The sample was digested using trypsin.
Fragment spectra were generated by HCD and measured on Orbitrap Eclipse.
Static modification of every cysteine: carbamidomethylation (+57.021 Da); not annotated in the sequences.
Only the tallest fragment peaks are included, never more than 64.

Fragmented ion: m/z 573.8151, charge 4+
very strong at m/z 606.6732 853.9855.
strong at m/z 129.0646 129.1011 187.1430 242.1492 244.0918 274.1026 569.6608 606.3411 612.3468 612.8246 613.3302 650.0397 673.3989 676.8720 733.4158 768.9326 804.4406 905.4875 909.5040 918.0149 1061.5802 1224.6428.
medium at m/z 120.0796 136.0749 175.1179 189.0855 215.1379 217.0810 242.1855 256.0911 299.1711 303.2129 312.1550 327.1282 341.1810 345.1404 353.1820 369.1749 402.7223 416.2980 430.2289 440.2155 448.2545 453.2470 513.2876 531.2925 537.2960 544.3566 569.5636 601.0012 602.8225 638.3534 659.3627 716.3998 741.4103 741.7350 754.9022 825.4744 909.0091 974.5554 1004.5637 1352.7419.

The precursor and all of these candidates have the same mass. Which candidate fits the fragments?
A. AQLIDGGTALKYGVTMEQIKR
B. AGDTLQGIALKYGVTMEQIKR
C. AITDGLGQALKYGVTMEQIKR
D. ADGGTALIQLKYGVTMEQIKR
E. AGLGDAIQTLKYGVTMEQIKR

B fits best.

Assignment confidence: confident
Marked peaks:
y1 +R 175.12
y2 +K 303.21
y3 +I 416.30
y4 +Q 544.36
y5 +E 673.40
y6 +M 804.44
y6(2+) 402.72
y7 +T 905.49
y7(2+) 453.25
y8 +V 1004.56
y9 +G 1061.58
y9(2+) 531.29
y10 +Y 1224.64
y10(2+) 612.82
y11 +K 1352.74
y11(2+) 676.87
y12(2+) +L 733.42
y13(2+) +A 768.93
y14(2+) +I 825.47
y15(2+) +G 853.99
y15(3+) 569.66
y16(2+) +Q 918.01
y16(3+) 612.35
y17(2+) +L 974.56
y17(3+) 650.04
b2 +AG 129.06
b3 +D 244.09
b4 +T 345.14
y16-H2O(2+) 909.01
y16-NH3(2+) 909.50
b4-H2O 327.13
b5-H2O 440.22
precursor-NH3(4+) 569.56
internal TL-CO 187.14
internal DT-CO 189.09
internal TL 215.14
internal DT 217.08
internal LQ 242.15
internal LK 242.19
internal GDT-H2O 256.09
internal GDT 274.10
internal LQG 299.17
internal KYGV 448.25
immonium Y 136.07
y10(2+) M+1 613.33